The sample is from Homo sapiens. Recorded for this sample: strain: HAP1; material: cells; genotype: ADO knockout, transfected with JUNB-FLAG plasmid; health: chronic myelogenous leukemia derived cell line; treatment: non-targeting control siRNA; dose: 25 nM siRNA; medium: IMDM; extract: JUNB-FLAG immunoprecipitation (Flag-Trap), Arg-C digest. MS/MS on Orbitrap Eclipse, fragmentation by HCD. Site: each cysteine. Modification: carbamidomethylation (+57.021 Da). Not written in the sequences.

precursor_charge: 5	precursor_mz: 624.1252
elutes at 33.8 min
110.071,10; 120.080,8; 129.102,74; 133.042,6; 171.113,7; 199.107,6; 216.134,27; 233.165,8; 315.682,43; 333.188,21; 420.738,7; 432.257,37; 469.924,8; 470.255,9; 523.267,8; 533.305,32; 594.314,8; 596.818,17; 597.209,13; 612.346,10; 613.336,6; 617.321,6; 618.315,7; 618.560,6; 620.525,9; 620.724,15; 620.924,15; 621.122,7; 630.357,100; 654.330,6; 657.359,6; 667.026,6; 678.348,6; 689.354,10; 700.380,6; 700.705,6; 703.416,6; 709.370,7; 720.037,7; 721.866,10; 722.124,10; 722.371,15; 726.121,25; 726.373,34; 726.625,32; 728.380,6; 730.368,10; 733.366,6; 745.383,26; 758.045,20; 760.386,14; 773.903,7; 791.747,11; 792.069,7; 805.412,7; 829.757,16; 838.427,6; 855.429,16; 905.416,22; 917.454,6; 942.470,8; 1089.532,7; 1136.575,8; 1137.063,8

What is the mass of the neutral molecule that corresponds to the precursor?
It is 3115.590 Da, since (m/z − 1.00728) × 5 gives that value.

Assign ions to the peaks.
333.188 is y3 +ASR | 432.257 is y4 +V | 533.305 is y5 +T | 630.357 is y6 +P | 315.682 is y6²⁺ | 745.383 is y7 +D | 905.416 is y8 +C | 1089.532 is y10 +AL | 730.368 is y13²⁺ +LKE | 773.903 is y14²⁺ +S | 855.429 is y15²⁺ +Y | 805.412 is y22³⁺ | 838.427 is y23³⁺ +V | 216.134 is b2 +SK | 703.416 is b6 | 420.738 is b7²⁺ +H | 469.924 is b13³⁺ | 700.380 is b19³⁺ | 829.757 is b22³⁺ +LCD | 612.346 is y6-H2O | 613.336 is y6-NH3 | 721.866 is y13-NH3²⁺ | 199.107 is b2-NH3 | 620.525 is p-H2O⁵⁺ | 620.724 is p-NH3⁵⁺ | 171.113 is int. VA | 110.071 is imm H | 120.080 is imm F | 133.042 is imm C(cam) | 470.255 is b13³⁺ iso1 | 620.924 is p-NH3⁵⁺ iso1 | 621.122 is p-NH3⁵⁺ iso2 | 722.371 is y13-NH3²⁺ iso1

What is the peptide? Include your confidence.
SKFLQVHASSGHKYSLKEALCDPTVASR
Est. probability: 99%

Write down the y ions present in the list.
y3, y4, y5, y6, y7, y8, y10, y13, y14, y15, y22 and y23.

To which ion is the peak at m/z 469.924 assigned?
The ion b13³⁺ accounts for m/z 469.924: the first 13 residues (SKFLQVHASSGHK), charge 3+.